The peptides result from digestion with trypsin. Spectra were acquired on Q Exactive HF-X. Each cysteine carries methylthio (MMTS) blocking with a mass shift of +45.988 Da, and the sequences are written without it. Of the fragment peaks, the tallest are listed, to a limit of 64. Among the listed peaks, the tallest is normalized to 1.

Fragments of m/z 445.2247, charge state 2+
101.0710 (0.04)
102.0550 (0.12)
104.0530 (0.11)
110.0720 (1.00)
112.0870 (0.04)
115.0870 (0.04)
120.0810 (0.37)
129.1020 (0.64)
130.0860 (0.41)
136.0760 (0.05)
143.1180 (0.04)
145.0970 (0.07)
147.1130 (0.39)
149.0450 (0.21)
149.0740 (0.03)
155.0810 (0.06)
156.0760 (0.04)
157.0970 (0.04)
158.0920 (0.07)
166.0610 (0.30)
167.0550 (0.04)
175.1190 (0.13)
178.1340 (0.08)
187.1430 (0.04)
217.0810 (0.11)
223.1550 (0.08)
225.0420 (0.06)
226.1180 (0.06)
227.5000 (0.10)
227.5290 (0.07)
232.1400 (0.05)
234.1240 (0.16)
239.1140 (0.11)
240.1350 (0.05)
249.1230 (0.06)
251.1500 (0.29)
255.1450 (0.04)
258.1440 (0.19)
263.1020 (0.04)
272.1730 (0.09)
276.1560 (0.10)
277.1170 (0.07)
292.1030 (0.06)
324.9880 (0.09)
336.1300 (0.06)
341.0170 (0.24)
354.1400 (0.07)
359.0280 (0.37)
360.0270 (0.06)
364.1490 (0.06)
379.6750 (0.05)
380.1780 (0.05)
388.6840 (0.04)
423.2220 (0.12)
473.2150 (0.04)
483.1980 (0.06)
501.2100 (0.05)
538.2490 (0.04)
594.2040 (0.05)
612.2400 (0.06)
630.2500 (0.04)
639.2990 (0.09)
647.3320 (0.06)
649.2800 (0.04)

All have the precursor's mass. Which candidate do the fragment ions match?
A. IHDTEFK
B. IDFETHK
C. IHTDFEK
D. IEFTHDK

Choose C, IHTDFEK. Tally of matched b and y ions: 5 for A, 2 for B, 7 for C and 2 for D.

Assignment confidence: confident, 99%
Assigned peaks: 110.0720 (imm H), 129.1020 (y1-H2O), 130.0860 (y1-NH3), 147.1130 (y1), 120.0810 (imm F), 251.1500 (b2), 258.1440 (y2-H2O), 102.0550 (imm E), 423.2220 (y3), 217.0810 (TD internal), 239.1140 (HT internal), 276.1560 (y2), 639.2990 (y5), 223.1550 (a2), 354.1400 (HTD internal), 277.1170 (FE internal), 249.1230 (FE-CO internal), 364.1490 (TDF internal), 336.1300 (HTD-H2O internal), 379.6750 (y6-H2O 2+), 501.2100 (HTDF internal), 388.6840 (y6 2+), 263.1020 (DF internal), 538.2490 (y4)